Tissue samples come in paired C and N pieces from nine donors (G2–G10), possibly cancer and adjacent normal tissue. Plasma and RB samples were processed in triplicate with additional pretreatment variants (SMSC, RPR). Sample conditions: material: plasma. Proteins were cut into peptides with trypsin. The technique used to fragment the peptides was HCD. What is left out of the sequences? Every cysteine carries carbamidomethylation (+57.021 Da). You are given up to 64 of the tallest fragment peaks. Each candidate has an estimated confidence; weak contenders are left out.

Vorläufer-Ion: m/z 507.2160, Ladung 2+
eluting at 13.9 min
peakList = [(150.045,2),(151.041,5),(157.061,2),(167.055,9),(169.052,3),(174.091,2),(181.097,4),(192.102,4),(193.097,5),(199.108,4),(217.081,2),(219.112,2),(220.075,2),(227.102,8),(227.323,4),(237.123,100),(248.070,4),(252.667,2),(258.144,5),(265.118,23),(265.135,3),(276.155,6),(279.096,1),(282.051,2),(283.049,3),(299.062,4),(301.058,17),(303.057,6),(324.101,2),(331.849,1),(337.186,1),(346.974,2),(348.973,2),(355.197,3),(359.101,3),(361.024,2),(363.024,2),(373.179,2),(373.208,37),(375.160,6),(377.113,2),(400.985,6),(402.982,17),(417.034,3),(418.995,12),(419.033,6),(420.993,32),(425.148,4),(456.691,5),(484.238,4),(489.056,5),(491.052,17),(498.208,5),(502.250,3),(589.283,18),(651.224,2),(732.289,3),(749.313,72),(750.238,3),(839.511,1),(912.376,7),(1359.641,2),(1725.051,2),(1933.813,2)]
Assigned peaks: 276.155 (y2); 373.208 (y3); 502.250 (y4); 589.283 (y5); 749.313 (y6); 375.160 (y6++); 912.376 (y7); 456.691 (y7++); 265.118 (b2); 425.148 (b3); 258.144 (y2-H2O); 355.197 (y3-H2O); 484.238 (y4-H2O); 732.289 (y6-NH3); 237.123 (a2); 498.208 (prec-H2O++); 199.108 (internal EP-CO); 217.081 (internal SE); 220.075 (internal CS-CO); 227.102 (internal EP); 248.070 (internal CS); 324.101 (internal YC); 359.101 (internal CSE-H2O); 377.113 (internal CSE)
Suggested sequence: TYCSEPEK [0.99]
Modifications: only the fixed ones
Chemical formula: C42H64N10O17S
Calculated mass: 1012.4172 Da
Share of listed intensity explained: 62%
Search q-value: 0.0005
Measured neutral mass: 1012.417 Da
Residues whose order the peaks leave open: E7-K8